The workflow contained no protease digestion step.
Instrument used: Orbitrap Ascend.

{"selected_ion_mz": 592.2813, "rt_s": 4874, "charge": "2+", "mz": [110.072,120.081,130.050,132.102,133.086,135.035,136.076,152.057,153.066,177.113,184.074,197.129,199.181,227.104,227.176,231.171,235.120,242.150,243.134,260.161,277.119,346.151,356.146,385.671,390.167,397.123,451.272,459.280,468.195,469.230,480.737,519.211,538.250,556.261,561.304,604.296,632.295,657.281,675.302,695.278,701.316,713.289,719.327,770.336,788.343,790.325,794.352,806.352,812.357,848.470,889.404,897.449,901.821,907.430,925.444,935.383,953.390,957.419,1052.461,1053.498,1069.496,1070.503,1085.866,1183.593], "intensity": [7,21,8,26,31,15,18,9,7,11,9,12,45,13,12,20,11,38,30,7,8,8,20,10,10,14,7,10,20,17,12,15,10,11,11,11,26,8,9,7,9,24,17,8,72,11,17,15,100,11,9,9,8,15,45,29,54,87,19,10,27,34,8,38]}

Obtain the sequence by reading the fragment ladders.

Since the precursor at m/z 592.2813 has charge 2+, its neutral mass is 1182.548 Da.

The b series goes from the N-terminus, and its starting value is a proton (1.007):
b ion 390.167: +389.160 = a gap that this step does not resolve
b ion 519.211: +129.044 = E
b ion 632.295: +113.084 = L/I
b ion 719.327: +87.032 = S
b ion 806.352: +87.025 = S
b ion 953.390: +147.038 = M(+15.99)
b ion 1052.461: +99.071 = V
The gap from the last b ion to the whole peptide (MH+, less water) is 113.08, which corresponds to L/I

These singly charged ions give only part of the sequence: [389.160 Da]ELSSM[+15.9949]VL. Mass does not tell L from I, so L stands for either.

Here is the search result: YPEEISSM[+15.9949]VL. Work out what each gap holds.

389.160: YPE, 389.159 by calculation
The peptide's calculated mass is 1182.548 Da.

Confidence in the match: 0.98
Explained peaks: 132.102 (y1); 136.076 (imm Y); 231.171 (y2); 356.146 (internal PEE); 390.167 (b3); 469.230 (internal PEEI); 519.211 (b4); 556.261 (internal PEEIS); 604.296 (a5); 632.295 (b5); 701.316 (b6-18); 719.327 (b6); 788.343 (b7-18); 806.352 (b7); 935.383 (b8-18); 953.390 (b8); 1052.461 (b9)